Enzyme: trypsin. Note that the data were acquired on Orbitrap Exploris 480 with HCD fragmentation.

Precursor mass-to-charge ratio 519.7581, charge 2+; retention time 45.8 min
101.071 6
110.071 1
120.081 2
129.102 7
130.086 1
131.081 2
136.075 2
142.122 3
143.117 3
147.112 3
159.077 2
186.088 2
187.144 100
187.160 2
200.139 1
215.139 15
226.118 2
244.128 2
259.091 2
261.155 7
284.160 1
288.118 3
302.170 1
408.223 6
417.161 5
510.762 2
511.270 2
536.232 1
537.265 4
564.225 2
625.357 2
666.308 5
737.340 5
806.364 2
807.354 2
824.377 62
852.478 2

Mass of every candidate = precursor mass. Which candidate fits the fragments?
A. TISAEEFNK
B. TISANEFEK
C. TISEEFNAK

Option A. Matches (b and y ions) = 9 for A, 6 for B and 5 for C.

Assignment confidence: 0.99
Fragment assignments:
- a2, 187.144
- y7, 824.377
- b2, 215.139
- y1-H2O, 129.102
- y2, 261.155
- y3, 408.223
- y6, 737.340
- y5, 666.308
- int. SAEE, 417.161
- y4, 537.265
- y1, 147.112
- int. SAE, 288.118
- int. SA, 159.077
- y7-NH3, 807.354
- int. EE, 259.091
- y2-NH3, 244.128
- int. SA-CO, 131.081
- y7-H2O, 806.364
- immonium F, 120.081
- b3, 302.170
- y1-NH3, 130.086
- b3-H2O, 284.160